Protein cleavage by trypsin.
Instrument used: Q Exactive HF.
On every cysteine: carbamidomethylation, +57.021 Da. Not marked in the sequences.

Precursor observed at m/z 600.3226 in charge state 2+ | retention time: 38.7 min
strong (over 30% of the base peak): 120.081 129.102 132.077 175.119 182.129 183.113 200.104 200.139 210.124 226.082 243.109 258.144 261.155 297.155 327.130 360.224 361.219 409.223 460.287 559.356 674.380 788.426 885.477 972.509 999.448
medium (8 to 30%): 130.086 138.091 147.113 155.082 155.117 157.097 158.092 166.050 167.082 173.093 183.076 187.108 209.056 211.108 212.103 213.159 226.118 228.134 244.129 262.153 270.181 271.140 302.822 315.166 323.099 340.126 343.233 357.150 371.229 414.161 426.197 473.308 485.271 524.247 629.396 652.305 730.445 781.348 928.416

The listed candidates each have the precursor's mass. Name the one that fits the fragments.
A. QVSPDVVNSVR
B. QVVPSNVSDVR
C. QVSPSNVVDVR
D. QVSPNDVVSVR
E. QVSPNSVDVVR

D = QVSPNDVVSVR. A count of matched b and y ions gives 7 for A, 3 for B, 6 for C, 10 for D and 7 for E.

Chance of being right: 99%
Ions assigned: [(200.139, "a(2)"), (885.477, "y(8)"), (972.509, "y(9)"), (559.356, "y(5)"), (175.119, "y(1)"), (460.287, "y(4)"), (788.426, "y(7)"), (327.130, "int(PND)"), (210.124, "b(2)-H2O"), (361.219, "y(3)"), (674.380, "y(6)"), (297.155, "b(3)-H2O"), (228.134, "b(2)"), (211.108, "b(2)-NH3"), (426.197, "int(PNDV)"), (414.161, "int(SPND)"), (158.092, "y(1)-NH3"), (315.166, "b(3)")]